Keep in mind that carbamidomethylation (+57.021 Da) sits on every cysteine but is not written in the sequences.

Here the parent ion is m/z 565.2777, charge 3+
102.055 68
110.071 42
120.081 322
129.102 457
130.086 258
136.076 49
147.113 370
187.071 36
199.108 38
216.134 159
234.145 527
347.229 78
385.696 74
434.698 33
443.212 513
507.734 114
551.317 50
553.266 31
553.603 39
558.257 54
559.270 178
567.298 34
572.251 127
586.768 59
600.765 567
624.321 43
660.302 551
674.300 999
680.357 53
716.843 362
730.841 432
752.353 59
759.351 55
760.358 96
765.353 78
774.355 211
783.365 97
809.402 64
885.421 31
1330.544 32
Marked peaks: {"y1 +K": 147.113, "y2 +S": 234.145, "y3 +L": 347.229, "y5 +GF": 551.317, "y6 +E": 680.357, "y7 +E": 809.402, "b7++": 385.696, "b8 +D": 885.421, "b8++": 443.212, "b9++ +E": 507.734, "b10++ +E": 572.251, "b11++ +G": 600.765, "b12++ +F": 674.300, "b13++ +L": 730.841, "b14++ +S": 774.355, "y1-H2O": 129.102, "y1-NH3": 130.086, "y2-H2O": 216.134, "b5-NH3": 567.298, "b6-NH3": 624.321, "b8-NH3++": 434.698, "b14-H2O++": 765.353, "parent-H2O+++": 559.270, "int. GE": 187.071, "imm. E": 102.055, "imm. F": 120.081}
Leading candidate: ARREAGEDEEGFLSK, probability 99%
PTMs: none
Mass error: +2.7 ppm
Explained intensity: 79%
Bond coverage: 8 of 14
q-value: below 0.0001
Protein match: DnaJ homolog subfamily A member 3, mitochondrial (DNAJA3, Q96EY1)
Position in protein: 459-473
Organism: Homo sapiens
Precursor neutral mass: 1692.811 Da

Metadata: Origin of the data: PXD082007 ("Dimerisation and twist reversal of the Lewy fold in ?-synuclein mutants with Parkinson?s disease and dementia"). The biological material was derived from Homo sapiens. The sample: material: brain; extract: sarkosyl-insoluble fraction; clinical group: Parkinson's disease; method: label-free LC-MS/MS, Q Exactive Plus. Protein cleavage by trypsin. Precursor fragmentation: HCD.